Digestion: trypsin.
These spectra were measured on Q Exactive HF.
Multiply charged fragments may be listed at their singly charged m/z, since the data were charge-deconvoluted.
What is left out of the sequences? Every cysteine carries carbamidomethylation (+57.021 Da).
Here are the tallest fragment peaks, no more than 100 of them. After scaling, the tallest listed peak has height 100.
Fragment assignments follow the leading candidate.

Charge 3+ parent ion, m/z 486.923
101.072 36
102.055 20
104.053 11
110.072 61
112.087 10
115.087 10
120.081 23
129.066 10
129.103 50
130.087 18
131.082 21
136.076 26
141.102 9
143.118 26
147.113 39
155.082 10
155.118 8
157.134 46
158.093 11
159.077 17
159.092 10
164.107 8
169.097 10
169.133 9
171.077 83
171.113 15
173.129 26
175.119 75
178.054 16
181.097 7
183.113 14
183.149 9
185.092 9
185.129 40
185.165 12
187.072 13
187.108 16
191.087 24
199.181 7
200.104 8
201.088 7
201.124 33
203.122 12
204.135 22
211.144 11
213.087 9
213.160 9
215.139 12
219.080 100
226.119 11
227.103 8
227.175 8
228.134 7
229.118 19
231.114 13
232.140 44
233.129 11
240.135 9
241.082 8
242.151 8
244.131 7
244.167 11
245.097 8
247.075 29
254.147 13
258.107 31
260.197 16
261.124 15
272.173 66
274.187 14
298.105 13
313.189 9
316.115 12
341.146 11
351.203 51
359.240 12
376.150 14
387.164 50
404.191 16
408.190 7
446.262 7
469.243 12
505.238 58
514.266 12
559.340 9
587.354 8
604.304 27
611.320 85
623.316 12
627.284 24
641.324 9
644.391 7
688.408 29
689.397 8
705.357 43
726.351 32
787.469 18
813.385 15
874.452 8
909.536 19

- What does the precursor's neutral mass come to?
  By the relation M = (m/z − 1.00728) × 3, M is 1457.747 Da.

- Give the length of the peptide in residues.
  It has 15 residues.

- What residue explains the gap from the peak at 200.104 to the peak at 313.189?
  The match is leucine or isoleucine (L/I): gap 113.085, residue mass 113.084.

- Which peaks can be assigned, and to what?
  a1 at 101.072, immonium E at 102.055, immonium R-NH3 at 112.087, y1-NH3 at 158.093, y1 at 175.119, b2 at 200.104, y2 at 232.140, b3 at 313.189, y4-NH3 at 387.164, y4 at 404.191, y5 at 505.238, y6 at 604.304, b7-H2O at 623.316, b7 at 641.324, y7 at 705.357

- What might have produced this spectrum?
  QALAGEALTVTGDGR
Conf.: 99%
Other candidates: none in contention

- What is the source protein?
  dTDP-glucose 4,6-dehydratase (strE2, A0ABY3YWX4), residues 203 to 217.

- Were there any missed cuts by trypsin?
  No missed cleavages.

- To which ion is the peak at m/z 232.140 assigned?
  At m/z 232.140: y2, corresponding to the last 2 residues (GR), charge 1+.